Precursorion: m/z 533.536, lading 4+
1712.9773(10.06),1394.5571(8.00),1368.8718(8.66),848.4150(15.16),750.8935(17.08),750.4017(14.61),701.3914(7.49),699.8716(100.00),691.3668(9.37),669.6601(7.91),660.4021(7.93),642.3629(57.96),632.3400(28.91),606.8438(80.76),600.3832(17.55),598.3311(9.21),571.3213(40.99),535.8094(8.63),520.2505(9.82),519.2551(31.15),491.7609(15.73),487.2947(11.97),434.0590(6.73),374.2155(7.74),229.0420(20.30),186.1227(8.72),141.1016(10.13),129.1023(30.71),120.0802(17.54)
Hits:
#1 (cam)-KFADLTDAAARNAELLRQA, probability 45%
#2 KFAD(cam)LTDAAARNAELLRQA, probability 25%
#3 K(cam)FADLTDAAARNAELLRQA, probability 15%
Source protein: Glial fibrillary acidic protein (GFAP, P14136)
Position in protein: 260-278
Taxon: Homo sapiens
Peak identities under the best match:
1712.9773(10.06) = unknown,1394.5571(8.00) = unknown,1368.8718(8.66) = unknown,848.4150(15.16) = b7+,750.8935(17.08) = unknown,750.4017(14.61) = y14++,701.3914(7.49) = unknown,699.8716(100.00) = y13++,691.3668(9.37) = y13-NH3++,669.6601(7.91) = unknown,660.4021(7.93) = unknown,642.3629(57.96) = y12++,632.3400(28.91) = b5+,606.8438(80.76) = y11++,600.3832(17.55) = y5+,598.3311(9.21) = y11-NH3++,571.3213(40.99) = y10++,535.8094(8.63) = y9++,520.2505(9.82) = unknown,519.2551(31.15) = b4+,491.7609(15.73) = unknown,487.2947(11.97) = y4+,434.0590(6.73) = unknown,374.2155(7.74) = y3+,229.0420(20.30) = unknown,186.1227(8.72) = b1+,141.1016(10.13) = unknown,129.1023(30.71) = unknown,120.0802(17.54) = F immonium

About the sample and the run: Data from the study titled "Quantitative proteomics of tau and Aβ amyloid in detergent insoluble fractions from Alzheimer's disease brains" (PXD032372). Sample: Homo sapiens. Sample conditions: material: frontal cortex; clinical group: Alzheimer's disease. The peptides come from proteins digested with Lys-N. Instrument: Orbitrap Eclipse, HCD.